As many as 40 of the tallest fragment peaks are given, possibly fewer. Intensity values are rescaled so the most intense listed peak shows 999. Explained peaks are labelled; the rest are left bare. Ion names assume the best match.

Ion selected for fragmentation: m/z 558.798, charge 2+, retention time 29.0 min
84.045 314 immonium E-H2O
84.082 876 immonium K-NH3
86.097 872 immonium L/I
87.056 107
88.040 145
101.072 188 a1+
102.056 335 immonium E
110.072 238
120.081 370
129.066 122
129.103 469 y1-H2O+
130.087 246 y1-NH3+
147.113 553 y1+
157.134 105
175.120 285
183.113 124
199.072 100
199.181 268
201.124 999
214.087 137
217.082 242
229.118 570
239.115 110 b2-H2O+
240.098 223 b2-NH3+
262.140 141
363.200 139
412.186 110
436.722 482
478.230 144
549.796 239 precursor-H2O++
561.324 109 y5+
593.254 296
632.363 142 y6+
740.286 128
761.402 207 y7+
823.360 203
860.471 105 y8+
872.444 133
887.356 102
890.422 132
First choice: QQVEAAETIK 99%
Matched intensity: 46%
Backbone bonds with an ion: 5 of 9
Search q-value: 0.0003
Neutral mass: 1115.581 Da
Residues the ladder does not order: A6-I9
Apparently also in the isolation window: VEFM(ox)DDTSR (2+), giving y1+ 175.120, b2+ 229.118, y3+ 363.200, y5+ 593.254, y6+ 740.286, y7+ 887.356

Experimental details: Material from Homo sapiens was analysed. Urea denaturation and sonication, DTT reduction, iodoacetamide alkylation, LysC/trypsin overnight digestion, C18 StageTip cleanup; label-free LC-MS/MS on Orbitrap instruments. Recorded for this sample: time: 7 h; method: label-free. Protein digestion was performed with trypsin. Which fragmentation method? HCD.